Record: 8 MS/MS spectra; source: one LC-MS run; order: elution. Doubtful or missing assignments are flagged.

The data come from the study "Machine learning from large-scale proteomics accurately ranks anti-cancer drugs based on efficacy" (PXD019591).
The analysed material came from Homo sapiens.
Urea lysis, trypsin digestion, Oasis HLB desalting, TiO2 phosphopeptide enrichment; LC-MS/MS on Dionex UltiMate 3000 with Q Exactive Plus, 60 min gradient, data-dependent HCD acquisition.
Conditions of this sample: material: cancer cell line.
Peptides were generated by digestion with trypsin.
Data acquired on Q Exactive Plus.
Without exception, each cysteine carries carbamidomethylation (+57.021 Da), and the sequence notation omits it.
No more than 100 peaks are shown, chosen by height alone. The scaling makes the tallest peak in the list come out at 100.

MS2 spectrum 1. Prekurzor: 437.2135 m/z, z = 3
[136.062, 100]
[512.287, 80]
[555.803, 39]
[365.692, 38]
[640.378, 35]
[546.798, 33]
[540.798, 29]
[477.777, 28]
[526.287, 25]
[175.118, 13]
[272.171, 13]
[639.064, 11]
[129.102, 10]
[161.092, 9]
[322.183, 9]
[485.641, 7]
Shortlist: {"TSS[+79.9663]ASRPASLPR": "95%"}
Modifications: phosphorylation on S3
Calculated mass: 1308.6187 Da
Annotation:
175.118  y1
272.171  y2
640.378  y6
477.777  y9 2+
512.287  y10-H3PO4 2+
555.803  y11-H3PO4 2+
161.092  a2

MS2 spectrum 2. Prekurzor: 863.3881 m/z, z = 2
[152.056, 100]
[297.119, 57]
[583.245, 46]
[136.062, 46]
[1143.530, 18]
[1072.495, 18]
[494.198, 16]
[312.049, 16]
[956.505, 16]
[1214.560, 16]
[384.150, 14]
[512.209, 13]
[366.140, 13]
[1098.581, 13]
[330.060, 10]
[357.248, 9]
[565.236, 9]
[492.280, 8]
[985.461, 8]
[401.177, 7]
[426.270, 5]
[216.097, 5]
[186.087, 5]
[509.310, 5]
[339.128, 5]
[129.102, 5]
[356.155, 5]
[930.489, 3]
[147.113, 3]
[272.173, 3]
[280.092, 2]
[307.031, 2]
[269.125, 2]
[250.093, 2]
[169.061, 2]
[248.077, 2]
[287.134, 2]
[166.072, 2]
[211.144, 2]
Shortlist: {"[-17.0265]-QGQSQAASSSSVTS[+79.9663]PIK": "90%"}
Modifications: cyclisation to pyroglutamate on the N-terminus and phosphorylation on S14
Calculated mass: 1724.7618 Da
Annotation:
147.113  y1
357.248  y3
985.461  y9
1072.495  y10
1143.530  y11
1214.560  y12
169.061  b2
297.119  b3
384.150  b4
512.209  b5
583.245  b6
129.102  y1-H2O
426.270  y4-H3PO4
280.092  b3-NH3
366.140  b4-H2O
494.198  b5-H2O
565.236  b6-H2O
269.125  a3
356.155  a4
186.087  internal GQ
211.144  internal PI
216.097  internal QS
287.134  internal SQA
401.177  internal GQSQ

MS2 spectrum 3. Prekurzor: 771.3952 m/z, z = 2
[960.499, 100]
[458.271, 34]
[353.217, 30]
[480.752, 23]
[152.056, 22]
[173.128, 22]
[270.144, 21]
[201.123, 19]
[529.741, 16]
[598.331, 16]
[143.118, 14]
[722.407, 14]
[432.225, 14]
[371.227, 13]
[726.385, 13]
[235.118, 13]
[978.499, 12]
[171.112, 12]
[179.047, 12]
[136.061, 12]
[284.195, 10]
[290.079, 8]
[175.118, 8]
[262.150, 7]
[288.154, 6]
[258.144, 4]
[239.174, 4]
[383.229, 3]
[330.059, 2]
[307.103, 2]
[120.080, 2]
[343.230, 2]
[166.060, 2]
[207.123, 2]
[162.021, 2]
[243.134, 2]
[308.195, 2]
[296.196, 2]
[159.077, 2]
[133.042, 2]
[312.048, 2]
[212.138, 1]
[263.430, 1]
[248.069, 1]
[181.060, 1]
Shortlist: {"GILSLPHQAS[+79.9663]PVSR": "99%"}
Modifications: phosphorylation on S10
Calculated mass: 1540.7763 Da
Annotation:
175.118  y1
262.150  y2
458.271  y4
529.741  y9 2+
171.112  b2
284.195  b3
371.227  b4
598.331  y6-H3PO4
726.385  y7-H3PO4
432.225  y8-H3PO4 2+
960.499  y9-H3PO4
480.752  y9-H3PO4 2+
353.217  b4-H2O
143.118  a2
343.230  a4
722.407  precursor-H3PO4 2+
173.128  internal LS-CO
201.123  internal LS
207.123  internal PH-CO
235.118  internal PH

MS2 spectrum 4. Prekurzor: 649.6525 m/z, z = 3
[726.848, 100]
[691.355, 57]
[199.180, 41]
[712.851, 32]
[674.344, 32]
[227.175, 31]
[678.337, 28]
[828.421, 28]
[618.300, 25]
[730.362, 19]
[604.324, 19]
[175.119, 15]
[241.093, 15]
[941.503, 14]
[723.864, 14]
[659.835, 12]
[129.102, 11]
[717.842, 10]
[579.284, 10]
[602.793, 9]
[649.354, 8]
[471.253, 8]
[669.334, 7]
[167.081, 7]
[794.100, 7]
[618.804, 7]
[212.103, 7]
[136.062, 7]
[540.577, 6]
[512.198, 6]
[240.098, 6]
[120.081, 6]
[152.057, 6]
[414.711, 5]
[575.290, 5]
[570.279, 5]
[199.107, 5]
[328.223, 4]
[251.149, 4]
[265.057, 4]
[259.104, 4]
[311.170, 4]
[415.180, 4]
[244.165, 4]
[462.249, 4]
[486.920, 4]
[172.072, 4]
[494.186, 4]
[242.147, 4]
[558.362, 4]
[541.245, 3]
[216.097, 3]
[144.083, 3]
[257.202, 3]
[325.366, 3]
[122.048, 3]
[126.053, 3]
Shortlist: {"LLTPS[+79.9663]PTTDLHSGLQMR": "90%"}
Modifications: phosphorylation on S5
Calculated mass: 1945.9333 Da
Annotation:
175.119  y1
604.324  y5
691.355  y6
828.421  y7
414.711  y7 2+
941.503  y8
471.253  y8 2+
579.284  y10 2+
678.337  y12 2+
540.577  y14 3+
227.175  b2
328.223  b3
462.249  y8-H2O 2+
570.279  y10-H2O 2+
669.334  y12-H2O 2+
712.851  y13-H3PO4 2+
199.180  a2
199.107  internal TP
242.147  internal LQ
251.149  internal LH
265.057  internal PS[+79.9663]
415.180  internal PTTD

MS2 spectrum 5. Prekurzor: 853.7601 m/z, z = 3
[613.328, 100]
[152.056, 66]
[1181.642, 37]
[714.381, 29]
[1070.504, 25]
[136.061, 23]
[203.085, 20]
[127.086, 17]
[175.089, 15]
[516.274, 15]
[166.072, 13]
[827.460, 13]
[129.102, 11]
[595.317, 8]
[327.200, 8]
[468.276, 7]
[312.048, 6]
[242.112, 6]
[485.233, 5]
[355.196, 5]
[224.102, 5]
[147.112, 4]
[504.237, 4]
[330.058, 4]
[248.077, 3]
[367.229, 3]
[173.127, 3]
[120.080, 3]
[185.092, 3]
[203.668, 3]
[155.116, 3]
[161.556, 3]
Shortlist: {"AMLSEQNRAS[+79.9663]PLPSGLLTPPQSGK": "75%", "AMLS[+79.9663]EQNRASPLPSGLLTPPQSGK": "15%"}
The site of the modification is ambiguous.
Annotation under the best match:
147.112  y1
516.274  y5
613.328  y6
714.381  y7
827.460  y8
1181.642  y12
203.085  b2
129.102  y1-H2O
595.317  y6-H2O
1070.504  b10-H3PO4
175.089  a2
185.092  internal PS
224.102  internal PSG-H2O
242.112  internal PSG
355.196  internal LPSG

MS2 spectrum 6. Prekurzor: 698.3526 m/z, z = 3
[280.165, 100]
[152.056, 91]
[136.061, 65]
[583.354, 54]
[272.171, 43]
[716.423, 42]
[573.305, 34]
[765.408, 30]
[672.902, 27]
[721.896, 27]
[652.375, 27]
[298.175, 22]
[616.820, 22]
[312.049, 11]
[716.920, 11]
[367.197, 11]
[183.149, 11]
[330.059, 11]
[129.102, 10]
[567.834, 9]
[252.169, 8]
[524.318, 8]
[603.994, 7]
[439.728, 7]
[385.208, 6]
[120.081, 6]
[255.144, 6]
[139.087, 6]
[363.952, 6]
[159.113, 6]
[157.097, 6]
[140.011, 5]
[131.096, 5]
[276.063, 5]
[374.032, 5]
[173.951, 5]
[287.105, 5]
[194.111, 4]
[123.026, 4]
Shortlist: {"VSS[+79.9663]PLSPLSPGIKS[+79.9663]PTIPR": "70%", "VS[+79.9663]SPLSPLSPGIKS[+79.9663]PTIPR": "20%"}
The site of the modification is ambiguous.
Annotation under the best match:
272.171  y2
583.354  y5
439.728  y7 2+
573.305  y10 2+
616.820  y11 2+
721.896  y13 2+
765.408  y14 2+
255.144  y2-NH3
652.375  y6-H3PO4
524.318  y10-H3PO4 2+
567.834  y11-H3PO4 2+
672.902  y13-H3PO4 2+
716.423  y14-H3PO4 2+
159.113  a2
280.165  internal PLS-H2O
298.175  internal PLS
385.208  internal SPLS
716.920  y14-H3PO4 2+ M+1

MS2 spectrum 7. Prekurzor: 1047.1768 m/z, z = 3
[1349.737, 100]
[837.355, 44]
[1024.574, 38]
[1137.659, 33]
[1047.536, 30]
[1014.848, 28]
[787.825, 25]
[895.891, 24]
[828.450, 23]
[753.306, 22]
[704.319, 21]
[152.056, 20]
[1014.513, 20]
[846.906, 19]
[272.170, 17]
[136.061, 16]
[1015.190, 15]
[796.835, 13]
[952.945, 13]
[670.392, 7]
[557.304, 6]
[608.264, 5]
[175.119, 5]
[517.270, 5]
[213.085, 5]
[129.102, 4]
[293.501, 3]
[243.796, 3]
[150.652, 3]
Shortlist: {"RRS[+79.9663]QFFEQGSSDSVVPDLPVPTISAPSR": "55%", "RRSQFFEQGS[+79.9663]SDSVVPDLPVPTISAPSR": "25%", "RRSQFFEQGSS[+79.9663]DSVVPDLPVPTISAPSR": "15%"}
The site of the modification is ambiguous.
Annotation under the best match:
175.119  y1
517.270  y5
828.450  y8
1024.574  y10
1137.659  y11
1349.737  y13
608.264  b4
753.306  b12 2+
895.891  b15 2+
704.319  b12-H3PO4 2+
787.825  b13-H2O 2+
837.355  b14-H2O 2+
846.906  b15-H3PO4 2+
952.945  b17-H3PO4 2+
1014.513  precursor-H3PO4 3+
213.085  internal PD
1014.848  precursor-H3PO4 3+ M+1
1015.190  precursor-H3PO4 3+ M+2

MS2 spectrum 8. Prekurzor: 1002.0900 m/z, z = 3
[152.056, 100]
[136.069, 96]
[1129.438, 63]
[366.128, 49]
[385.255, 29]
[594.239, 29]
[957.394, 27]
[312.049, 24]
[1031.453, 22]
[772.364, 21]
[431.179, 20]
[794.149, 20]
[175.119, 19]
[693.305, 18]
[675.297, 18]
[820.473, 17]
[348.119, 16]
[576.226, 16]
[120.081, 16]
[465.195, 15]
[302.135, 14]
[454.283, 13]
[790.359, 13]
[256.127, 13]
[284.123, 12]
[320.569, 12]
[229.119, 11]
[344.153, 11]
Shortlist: {"YSDVEVPASVTGYSFASDGDSGTCS[+79.9663]PLR": "85%"}
Modifications: phosphorylation on S25
Calculated mass: 3003.2481 Da
Annotation:
175.119  y1
385.255  y3
957.394  y8
1129.438  y10
366.128  b3
465.195  b4
594.239  b5
693.305  b6
790.359  b7
454.283  y4-H3PO4
1031.453  y10-H3PO4
348.119  b3-H2O
576.226  b5-H2O
675.297  b6-H2O
229.119  internal VE
256.127  internal PAS
284.123  internal SDV-H2O
302.135  internal SDV
431.179  internal SDVE
120.081  F immonium